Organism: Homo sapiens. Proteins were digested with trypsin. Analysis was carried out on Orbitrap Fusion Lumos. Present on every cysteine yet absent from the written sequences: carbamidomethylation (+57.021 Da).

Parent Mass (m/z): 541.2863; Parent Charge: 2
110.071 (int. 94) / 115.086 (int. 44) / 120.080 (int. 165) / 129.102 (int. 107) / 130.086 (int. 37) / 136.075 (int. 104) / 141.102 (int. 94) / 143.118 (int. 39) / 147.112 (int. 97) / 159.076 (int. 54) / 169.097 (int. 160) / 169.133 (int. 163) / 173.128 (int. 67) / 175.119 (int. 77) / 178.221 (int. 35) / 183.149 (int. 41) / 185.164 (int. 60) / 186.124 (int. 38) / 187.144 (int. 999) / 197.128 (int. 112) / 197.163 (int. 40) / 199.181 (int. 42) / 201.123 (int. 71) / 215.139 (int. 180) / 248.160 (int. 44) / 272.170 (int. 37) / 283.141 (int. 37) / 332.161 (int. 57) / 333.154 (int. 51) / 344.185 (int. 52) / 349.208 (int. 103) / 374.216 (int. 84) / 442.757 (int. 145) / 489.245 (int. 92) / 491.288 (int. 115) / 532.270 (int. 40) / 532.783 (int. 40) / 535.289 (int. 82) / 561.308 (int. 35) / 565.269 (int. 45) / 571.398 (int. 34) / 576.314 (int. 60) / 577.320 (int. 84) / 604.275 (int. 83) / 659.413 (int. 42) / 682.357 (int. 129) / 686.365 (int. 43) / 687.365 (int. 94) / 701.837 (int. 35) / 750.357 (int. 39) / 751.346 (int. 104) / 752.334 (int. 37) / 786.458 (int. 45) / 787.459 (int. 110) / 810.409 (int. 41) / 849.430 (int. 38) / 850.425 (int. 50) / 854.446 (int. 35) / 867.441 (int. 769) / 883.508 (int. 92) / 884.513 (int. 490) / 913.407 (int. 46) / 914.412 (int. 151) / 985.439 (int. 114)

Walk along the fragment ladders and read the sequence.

The precursor at m/z 541.2863, charge 2+, has a neutral mass of 1080.558 Da.

y series (read from the C-terminus; start 19.018, water plus a proton):
y1 147.112: +128.094 = K
y2 248.160: +101.048 = T
y3 349.208: +101.048 = T
y4 535.289: +186.081 = W
y5 682.357: +147.068 = F
y6 810.409: +128.052 = Q
y7 867.441: +57.032 = G
From the end of the y ladder to the whole peptide (MH+): 214.12 = a gap, perhaps L/I + T

Partial sequence: <214.12>GQFWTTK.

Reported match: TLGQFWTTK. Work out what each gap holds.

214.12 = TL (calculated 214.132)
The whole peptide comes to 1080.560 Da, against 1080.558 measured.

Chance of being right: 99%
Annotated peaks: 147.112 (y1 +K) | 248.160 (y2 +T) | 349.208 (y3 +T) | 535.289 (y4 +W) | 682.357 (y5 +F) | 810.409 (y6 +Q) | 867.441 (y7 +G) | 215.139 (b2 +TL) | 129.102 (y1-H2O) | 130.086 (y1-NH3) | 849.430 (y7-H2O) | 197.128 (b2-H2O) | 187.144 (a2) | 532.783 (precursor-NH3^2) | 333.154 (int GQF) | 120.080 (imm F)